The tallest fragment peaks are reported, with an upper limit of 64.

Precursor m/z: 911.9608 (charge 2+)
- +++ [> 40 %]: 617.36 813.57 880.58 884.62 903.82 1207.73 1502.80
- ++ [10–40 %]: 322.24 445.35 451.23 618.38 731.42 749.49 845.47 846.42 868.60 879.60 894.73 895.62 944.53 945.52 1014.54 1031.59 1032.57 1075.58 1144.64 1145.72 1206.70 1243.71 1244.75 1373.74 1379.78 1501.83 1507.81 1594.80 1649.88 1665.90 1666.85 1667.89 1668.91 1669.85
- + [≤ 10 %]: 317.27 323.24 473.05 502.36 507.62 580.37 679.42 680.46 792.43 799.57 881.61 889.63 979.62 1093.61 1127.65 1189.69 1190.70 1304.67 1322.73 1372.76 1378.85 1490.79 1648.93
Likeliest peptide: (tmt)-SQGDNNVSLVEEFR
Confidence: 99%
Modified residues: a TMT 6/10/11-plex tag on the N-terminus
Elemental formula: C74[13C]4H124N21[15N]O28
Monoisotopic mass: 1821.9060 Da
Precursor error: +0.6 ppm
Matched intensity: 37%
Backbone bonds with an ion: 13 of 13
Source protein: Ubiquitin carboxyl-terminal hydrolase 3 (USP3, Q9Y6I4)
Precursor neutral mass: 1821.907 Da
Order taken from the database: none
Ion assignments:
317.27 → b1
322.24 → y2
445.35 → b2
451.23 → y3
502.36 → b3
580.37 → y4
617.36 → b4
618.38 → b4 isotope
679.42 → y5
731.42 → b5
792.43 → y6
845.47 → b6
879.60 → y7
903.82 → prec-NH3++
944.53 → b7
1014.54 → b8-NH3
1031.59 → b8
1075.58 → y9-NH3
1127.65 → b9-NH3
1144.64 → b9
1189.69 → y10-NH3
1206.70 → y10
1243.71 → b10
1304.67 → y11-NH3
1372.76 → b11
1378.85 → y12
1501.83 → b12
1648.93 → b13

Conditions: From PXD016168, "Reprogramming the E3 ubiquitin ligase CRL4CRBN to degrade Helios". The origin of the sample is Homo sapiens. Sample details: run type: fraction series; strain: Jurkat; material: cells; health: T-cell acute lymphoblastic leukemia cell line; time: 4 hours; tmt channels: vehicle (DMSO) x3, ALV1 1 µM, ALV2 1 µM; fraction: 20. The protease here was trypsin. Which instrument and fragmentation? Orbitrap Fusion Lumos and CID. Fragment masses are of low resolution, good to about 0.5 m/z.